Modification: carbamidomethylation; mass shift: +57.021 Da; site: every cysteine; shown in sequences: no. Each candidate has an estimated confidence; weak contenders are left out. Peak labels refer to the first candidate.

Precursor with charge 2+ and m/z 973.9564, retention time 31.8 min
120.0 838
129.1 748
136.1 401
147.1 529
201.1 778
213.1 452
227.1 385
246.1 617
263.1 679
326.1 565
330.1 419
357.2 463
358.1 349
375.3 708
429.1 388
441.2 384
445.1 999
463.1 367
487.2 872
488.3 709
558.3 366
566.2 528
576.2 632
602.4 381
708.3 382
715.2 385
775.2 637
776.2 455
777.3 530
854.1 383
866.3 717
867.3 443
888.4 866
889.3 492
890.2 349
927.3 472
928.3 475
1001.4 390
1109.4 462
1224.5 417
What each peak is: y1 at 147.1, y2 at 246.1, y3 at 375.3, y4 at 488.3, y6 at 708.3, y8 at 866.3, y10 at 1109.4, y11 at 1224.5, b2 at 201.1, b4 at 463.1, b5 at 576.2, y1-H2O at 129.1, b3-H2O at 330.1, b5-H2O at 558.3, imm. F at 120.0, imm. Y at 136.1, y8+i at 867.3
Candidates:
  EAFDLFDNEGTGYIEVK [confident]
Modified residues: none
Calculated mass: 1945.8945 Da
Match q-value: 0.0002
Observed mass: 1945.898 Da
Residues the ladder does not order: E1-A2, F3-D4, N8-E9, G10-T11, G12-Y13

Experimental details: The study covers Drosophila melanogaster and Homo sapiens. Sample conditions: strain: S2. Digested with trypsin. Acquired on Orbitrap Fusion. Expect fragment mass errors of up to 0.5 m/z.